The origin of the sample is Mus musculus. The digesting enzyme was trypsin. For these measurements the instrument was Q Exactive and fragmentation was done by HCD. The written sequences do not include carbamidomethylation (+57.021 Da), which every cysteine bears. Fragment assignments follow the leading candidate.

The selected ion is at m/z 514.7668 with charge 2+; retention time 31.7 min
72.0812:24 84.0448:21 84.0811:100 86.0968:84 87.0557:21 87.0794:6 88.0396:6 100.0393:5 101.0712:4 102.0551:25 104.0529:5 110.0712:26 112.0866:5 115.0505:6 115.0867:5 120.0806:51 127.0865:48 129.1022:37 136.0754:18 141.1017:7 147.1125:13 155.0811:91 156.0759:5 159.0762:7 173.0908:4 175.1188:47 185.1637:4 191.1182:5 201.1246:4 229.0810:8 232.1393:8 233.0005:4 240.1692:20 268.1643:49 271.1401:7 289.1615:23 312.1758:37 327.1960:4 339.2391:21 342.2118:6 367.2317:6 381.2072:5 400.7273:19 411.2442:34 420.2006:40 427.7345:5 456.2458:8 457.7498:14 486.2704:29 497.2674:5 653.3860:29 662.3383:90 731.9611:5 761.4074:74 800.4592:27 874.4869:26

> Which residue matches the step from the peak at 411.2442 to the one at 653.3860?
gap=242.1418; residue=lysine (K) with a diglycine remnant of ubiquitin; residue mass=242.1379

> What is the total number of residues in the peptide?
7 amino acid residues.

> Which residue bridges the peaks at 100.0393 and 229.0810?
The spacing of 129.0417 matches glutamate (E), whose residue mass is 129.0426.

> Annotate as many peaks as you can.
175.1188 is y1 +R | 312.1758 is y2 +H | 411.2442 is y3 +V | 653.3860 is y4 +K[GG] | 327.1960 is y4^2+ | 800.4592 is y5 +F | 400.7273 is y5^2+ | 100.0393 is b1 +[Acetyl]-G | 229.0810 is b2 +E | 456.2458 is y6-H2O^2+ | 72.0812 is immonium V | 84.0448 is immonium E-H2O | 102.0551 is immonium E | 110.0712 is immonium H | 112.0866 is immonium R-NH3 | 120.0806 is immonium F

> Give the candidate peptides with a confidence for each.
[Acetyl]-GEFK[GG]VHR, 0.99

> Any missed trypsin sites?
None present.